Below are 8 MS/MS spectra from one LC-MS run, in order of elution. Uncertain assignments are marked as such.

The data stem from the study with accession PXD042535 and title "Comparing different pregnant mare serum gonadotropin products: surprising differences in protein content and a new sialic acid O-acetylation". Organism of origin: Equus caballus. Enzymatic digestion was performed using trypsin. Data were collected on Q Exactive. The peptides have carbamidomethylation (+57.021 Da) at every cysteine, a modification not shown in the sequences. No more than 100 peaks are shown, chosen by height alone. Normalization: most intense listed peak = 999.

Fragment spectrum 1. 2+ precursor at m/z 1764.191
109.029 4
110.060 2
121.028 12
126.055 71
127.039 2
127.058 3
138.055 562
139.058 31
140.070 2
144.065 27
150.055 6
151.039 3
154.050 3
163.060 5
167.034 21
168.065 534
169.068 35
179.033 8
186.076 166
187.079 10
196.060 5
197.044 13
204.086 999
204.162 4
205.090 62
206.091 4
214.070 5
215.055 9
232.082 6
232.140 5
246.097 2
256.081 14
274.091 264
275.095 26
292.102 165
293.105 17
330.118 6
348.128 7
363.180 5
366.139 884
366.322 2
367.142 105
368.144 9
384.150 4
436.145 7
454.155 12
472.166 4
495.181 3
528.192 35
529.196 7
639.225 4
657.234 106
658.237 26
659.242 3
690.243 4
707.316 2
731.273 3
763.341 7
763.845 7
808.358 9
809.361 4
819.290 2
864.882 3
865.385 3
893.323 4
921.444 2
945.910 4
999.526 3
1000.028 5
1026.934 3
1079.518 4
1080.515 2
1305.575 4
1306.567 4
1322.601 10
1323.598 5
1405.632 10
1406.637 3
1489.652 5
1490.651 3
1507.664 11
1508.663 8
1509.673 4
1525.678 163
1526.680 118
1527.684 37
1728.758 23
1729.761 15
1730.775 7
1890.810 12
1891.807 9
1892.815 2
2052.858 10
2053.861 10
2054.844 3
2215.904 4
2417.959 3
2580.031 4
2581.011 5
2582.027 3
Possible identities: unidentified

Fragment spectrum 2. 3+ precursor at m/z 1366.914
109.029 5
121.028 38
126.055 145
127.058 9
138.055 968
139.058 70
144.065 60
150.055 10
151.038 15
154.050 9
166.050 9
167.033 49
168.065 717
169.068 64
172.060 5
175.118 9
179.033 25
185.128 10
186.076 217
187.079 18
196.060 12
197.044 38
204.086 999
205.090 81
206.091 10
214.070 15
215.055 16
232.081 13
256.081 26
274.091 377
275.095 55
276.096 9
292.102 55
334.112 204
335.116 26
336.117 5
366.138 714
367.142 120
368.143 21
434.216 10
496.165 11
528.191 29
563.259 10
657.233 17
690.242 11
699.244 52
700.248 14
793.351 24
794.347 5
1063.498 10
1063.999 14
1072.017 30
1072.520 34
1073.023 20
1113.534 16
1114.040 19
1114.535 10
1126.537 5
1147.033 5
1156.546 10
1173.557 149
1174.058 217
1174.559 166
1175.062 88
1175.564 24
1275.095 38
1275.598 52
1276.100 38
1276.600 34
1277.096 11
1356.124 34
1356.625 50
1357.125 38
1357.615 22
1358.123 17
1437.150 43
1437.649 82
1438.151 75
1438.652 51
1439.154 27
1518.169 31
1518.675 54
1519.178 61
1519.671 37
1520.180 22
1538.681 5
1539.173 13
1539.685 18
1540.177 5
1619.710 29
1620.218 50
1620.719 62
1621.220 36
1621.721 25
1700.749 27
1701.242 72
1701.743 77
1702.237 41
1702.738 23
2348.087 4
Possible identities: not identified

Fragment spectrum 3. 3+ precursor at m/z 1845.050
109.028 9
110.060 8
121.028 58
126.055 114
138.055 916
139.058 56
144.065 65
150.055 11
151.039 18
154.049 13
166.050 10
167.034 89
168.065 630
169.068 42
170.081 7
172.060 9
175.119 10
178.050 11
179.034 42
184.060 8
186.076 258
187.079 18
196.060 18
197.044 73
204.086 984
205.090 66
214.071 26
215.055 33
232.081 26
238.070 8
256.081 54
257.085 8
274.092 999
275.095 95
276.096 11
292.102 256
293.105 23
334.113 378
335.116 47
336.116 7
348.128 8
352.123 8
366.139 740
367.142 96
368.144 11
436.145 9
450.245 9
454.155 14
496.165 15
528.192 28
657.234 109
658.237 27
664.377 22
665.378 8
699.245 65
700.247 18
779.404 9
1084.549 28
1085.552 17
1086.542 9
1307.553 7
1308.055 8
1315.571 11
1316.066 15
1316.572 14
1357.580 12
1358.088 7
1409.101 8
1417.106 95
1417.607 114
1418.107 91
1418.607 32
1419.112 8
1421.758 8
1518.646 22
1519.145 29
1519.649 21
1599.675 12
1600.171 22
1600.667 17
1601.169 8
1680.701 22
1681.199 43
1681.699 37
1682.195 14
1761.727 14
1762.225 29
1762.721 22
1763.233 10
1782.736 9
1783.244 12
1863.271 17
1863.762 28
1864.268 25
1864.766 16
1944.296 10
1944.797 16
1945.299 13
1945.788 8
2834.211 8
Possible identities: no reliable match

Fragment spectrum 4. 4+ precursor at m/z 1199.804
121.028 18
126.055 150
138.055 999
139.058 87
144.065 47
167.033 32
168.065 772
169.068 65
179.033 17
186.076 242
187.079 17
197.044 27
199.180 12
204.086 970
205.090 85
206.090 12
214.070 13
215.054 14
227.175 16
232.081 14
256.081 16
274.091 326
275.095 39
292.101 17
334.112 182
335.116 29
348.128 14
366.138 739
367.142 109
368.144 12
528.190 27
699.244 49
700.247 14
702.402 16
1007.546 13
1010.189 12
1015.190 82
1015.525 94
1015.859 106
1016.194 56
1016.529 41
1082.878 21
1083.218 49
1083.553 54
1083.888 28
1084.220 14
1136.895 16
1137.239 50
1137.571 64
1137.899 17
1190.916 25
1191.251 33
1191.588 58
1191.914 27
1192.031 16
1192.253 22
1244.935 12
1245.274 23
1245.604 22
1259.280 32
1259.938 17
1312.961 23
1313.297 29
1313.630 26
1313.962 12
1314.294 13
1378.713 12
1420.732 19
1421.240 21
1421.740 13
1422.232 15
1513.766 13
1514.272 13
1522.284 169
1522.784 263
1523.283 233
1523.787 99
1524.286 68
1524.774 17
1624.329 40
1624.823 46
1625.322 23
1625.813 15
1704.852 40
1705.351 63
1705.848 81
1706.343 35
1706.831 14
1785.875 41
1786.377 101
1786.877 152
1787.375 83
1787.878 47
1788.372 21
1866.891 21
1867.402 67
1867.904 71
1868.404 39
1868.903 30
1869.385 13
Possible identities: no peptide assigned

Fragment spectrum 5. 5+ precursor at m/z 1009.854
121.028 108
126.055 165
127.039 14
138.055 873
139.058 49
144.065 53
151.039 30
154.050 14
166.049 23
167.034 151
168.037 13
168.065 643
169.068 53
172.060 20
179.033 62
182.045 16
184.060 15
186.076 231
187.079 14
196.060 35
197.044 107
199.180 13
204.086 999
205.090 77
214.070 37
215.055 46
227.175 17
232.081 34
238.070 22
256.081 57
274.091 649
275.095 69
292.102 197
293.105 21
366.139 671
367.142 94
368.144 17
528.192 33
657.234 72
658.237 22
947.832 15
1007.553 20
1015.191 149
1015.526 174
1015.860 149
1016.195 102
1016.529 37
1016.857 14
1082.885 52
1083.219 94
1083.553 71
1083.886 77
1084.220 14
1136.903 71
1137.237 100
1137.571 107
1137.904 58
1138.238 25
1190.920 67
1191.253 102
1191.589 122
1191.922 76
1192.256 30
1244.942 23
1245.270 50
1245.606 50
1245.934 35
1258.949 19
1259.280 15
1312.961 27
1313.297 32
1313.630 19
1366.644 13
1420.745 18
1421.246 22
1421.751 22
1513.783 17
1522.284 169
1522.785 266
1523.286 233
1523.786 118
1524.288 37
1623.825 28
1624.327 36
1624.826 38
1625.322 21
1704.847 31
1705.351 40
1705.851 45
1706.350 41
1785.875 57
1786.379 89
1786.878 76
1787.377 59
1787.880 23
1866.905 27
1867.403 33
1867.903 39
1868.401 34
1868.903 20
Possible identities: unidentified

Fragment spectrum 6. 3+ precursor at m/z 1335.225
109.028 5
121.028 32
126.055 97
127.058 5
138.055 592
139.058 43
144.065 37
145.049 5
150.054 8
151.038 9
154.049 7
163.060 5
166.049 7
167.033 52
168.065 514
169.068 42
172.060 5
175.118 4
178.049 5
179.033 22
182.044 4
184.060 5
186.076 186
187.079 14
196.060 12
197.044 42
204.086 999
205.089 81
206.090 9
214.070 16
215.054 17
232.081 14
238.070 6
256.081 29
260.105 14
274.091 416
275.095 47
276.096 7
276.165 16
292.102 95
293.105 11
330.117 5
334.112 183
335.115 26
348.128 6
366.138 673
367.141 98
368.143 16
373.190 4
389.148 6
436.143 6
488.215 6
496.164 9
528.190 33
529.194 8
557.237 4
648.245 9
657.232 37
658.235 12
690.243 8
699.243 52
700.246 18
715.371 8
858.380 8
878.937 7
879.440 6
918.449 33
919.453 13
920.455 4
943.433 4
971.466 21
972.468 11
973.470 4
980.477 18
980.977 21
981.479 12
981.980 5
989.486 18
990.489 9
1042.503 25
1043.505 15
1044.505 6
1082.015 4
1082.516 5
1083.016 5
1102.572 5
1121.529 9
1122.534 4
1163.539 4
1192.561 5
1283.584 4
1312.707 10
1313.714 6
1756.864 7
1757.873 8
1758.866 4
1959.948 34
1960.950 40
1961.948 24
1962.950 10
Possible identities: not identified

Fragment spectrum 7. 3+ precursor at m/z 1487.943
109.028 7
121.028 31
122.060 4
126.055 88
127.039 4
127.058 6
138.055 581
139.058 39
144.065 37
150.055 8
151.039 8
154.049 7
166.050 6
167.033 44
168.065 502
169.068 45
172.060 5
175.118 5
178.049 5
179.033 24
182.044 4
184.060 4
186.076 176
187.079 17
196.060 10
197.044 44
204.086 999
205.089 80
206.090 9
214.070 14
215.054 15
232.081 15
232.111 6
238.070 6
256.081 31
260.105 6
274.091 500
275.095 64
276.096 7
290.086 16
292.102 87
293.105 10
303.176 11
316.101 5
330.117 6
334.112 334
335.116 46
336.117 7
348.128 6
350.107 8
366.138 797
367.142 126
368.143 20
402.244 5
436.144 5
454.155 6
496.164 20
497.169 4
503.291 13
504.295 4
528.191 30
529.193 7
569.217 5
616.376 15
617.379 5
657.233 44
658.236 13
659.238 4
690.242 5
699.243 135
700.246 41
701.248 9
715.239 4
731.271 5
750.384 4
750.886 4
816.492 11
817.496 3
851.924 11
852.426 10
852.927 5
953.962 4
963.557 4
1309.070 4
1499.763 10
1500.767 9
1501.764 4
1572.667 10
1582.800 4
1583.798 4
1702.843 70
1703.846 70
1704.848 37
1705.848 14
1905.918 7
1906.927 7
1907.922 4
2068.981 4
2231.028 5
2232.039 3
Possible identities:
* CVYNFSILTVQR with an N-glycan of about 2960 Da, composition not settled, taking the precursor as the M+2 isotope peak (90%)
Fragment matches:
- ox HexNAc fragment, 138.055
- ox HexNAc fragment 13C, 139.058
- ox HexNAc fragment, 144.065
- ox HexNAc-2H2O, 168.065
- ox HexNAc-2H2O 13C, 169.068
- ox HexNAc-H2O, 186.076
- ox HexNAc-H2O 13C, 187.079
- ox HexNAc, 204.086
- ox HexNAc 13C, 205.089
- ox HexNAc 13C2, 206.090
- ox NeuAc-H2O, 274.091
- ox NeuAc-H2O 13C, 275.095
- ox NeuAc-H2O 13C2, 276.096
- ox NeuAc, 292.102
- ox NeuAc 13C, 293.105
- y2, 303.176
- ox HexHexNAc, 366.138
- ox HexHexNAc 13C, 367.142
- ox HexHexNAc 13C2, 368.143
- y4, 503.291
- y4 13C, 504.295
- ox Hex2HexNAc, 528.191
- ox Hex2HexNAc 13C, 529.193
- y5, 616.376
- y5 13C, 617.379
- ox HexHexNAcNeuAc, 657.233
- ox HexHexNAcNeuAc 13C, 658.236
- ox HexHexNAcNeuAc 13C2, 659.238
- y7, 816.492
- y7 13C, 817.496
- Y1++, 851.924
- Y1++ 13C, 852.426
- Y1++ 13C2, 852.927
- Y0, 1499.763
- Y0 13C, 1500.767
- Y0 13C2, 1501.764
- Y1, 1702.843
- Y1 13C, 1703.846
- Y1 13C2, 1704.848
- Y1 13C3, 1705.848

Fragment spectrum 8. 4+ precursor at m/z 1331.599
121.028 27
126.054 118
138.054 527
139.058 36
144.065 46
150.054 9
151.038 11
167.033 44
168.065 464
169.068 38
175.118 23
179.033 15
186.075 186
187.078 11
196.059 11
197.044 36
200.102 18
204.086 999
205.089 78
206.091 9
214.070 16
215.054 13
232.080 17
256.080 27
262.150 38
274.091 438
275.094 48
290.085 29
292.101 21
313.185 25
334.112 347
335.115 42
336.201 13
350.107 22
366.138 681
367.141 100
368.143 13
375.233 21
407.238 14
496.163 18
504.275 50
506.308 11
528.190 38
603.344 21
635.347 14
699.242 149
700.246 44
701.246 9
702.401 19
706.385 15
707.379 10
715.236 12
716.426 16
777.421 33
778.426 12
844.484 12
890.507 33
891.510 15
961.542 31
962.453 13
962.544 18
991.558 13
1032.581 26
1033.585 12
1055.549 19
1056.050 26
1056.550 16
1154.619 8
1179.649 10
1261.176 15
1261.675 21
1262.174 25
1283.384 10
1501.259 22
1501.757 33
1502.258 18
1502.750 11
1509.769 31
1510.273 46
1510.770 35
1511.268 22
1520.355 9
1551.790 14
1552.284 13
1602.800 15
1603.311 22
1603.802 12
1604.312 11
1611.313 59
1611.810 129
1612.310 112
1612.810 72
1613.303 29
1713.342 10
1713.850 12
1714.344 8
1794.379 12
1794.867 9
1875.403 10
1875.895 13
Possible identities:
* VVHAVEAALAAFNAQNNGSYFQLVEISR carrying about 2305 Da of N-glycan of unsettled composition (90%)
Fragment matches:
- ox HexNAc fragment, 138.054
- ox HexNAc fragment 13C, 139.058
- ox HexNAc fragment, 144.065
- ox HexNAc-2H2O, 168.065
- ox HexNAc-2H2O 13C, 169.068
- y1, 175.118
- ox HexNAc-H2O, 186.075
- ox HexNAc-H2O 13C, 187.078
- int AQ, 200.102
- ox HexNAc, 204.086
- ox HexNAc 13C, 205.089
- ox HexNAc 13C2, 206.091
- y2, 262.150
- b3, 336.201
- ox HexHexNAc, 366.138
- ox HexHexNAc 13C, 367.141
- ox HexHexNAc 13C2, 368.143
- y3, 375.233
- b4, 407.238
- y4, 504.275
- b5, 506.308
- ox Hex2HexNAc, 528.190
- y5, 603.344
- b6, 635.347
- b7, 706.385
- y6, 716.426
- b8, 777.421
- b8 13C, 778.426
- y7, 844.484
- b9, 890.507
- b9 13C, 891.510
- b10, 961.542
- b10 13C, 962.544
- y8, 991.558
- b11, 1032.581
- b11 13C, 1033.585
- b12, 1179.649
- Y0++, 1509.769
- Y0++ 13C, 1510.273
- Y0++ 13C2, 1510.770
- Y0++ 13C3, 1511.268
- Y1++, 1611.313
- Y1++ 13C, 1611.810
- Y1++ 13C2, 1612.310
- Y1++ 13C3, 1612.810